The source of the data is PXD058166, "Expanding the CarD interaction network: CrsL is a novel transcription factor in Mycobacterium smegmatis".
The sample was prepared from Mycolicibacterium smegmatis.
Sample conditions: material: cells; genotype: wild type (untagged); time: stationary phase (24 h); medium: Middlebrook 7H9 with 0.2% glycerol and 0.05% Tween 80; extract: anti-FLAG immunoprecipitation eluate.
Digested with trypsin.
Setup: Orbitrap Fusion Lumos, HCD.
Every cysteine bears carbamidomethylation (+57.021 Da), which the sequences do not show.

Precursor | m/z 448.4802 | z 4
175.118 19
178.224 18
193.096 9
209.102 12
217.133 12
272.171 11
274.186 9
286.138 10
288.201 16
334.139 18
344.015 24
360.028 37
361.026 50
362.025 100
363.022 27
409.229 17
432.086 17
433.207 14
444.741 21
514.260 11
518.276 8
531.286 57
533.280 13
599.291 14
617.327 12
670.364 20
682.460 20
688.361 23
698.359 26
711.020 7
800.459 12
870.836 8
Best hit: FGEVPEPFTVAAHHPR, confident
Modified residues: none | Chemical formula: C83H119N23O22 | Calculated monoisotopic mass: 1789.8900 Da | Error: +0.9 ppm | Intensity explained: 23% | Bonds covered: 9 of 15 | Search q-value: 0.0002 | Source protein: Transposase fusion protein (MSMEI_1628, I7F955) | Species: Mycolicibacterium smegmatis | Measured neutral mass: 1789.892 Da
Assigned peaks: 175.12 is y1 | 272.17 is y2 | 409.23 is y3 | 617.33 is y5 | 688.36 is y6 | 444.74 is y8++ | 518.28 is y9++ | 334.14 is b3 | 433.21 is b4 | 286.14 is int. GEV